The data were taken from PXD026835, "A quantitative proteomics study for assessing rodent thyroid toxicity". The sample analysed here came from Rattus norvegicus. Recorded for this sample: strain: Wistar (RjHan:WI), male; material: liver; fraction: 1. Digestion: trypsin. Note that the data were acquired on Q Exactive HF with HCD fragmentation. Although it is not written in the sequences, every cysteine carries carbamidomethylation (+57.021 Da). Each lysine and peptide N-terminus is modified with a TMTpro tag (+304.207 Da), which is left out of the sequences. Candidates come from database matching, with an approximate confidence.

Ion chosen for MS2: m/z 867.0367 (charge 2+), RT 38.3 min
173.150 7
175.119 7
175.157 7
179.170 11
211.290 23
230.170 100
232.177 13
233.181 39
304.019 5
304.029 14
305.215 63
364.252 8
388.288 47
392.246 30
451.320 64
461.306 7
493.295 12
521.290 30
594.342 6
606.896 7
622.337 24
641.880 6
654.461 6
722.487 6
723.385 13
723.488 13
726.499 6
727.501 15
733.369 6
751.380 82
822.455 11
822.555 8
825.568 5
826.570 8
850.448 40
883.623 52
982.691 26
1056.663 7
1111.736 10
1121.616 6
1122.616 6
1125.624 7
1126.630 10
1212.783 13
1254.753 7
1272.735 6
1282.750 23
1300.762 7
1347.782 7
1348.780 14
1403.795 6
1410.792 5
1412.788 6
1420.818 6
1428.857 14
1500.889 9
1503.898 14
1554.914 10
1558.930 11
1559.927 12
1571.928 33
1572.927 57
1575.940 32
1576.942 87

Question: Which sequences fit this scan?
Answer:
- SETEVKK: 99%

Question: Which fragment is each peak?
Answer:
451.320  y1
883.623  y2
982.691  y3
1111.736  y4
1212.783  y5
606.896  y5^2
392.246  b1
521.290  b2
622.337  b3
751.380  b4
850.448  b5
1282.750  b6
641.880  b6^2
733.369  b4-H2O
364.252  a1
493.295  a2
594.342  a3
723.385  a4
822.455  a5
1254.753  a6
305.215  cleaved tag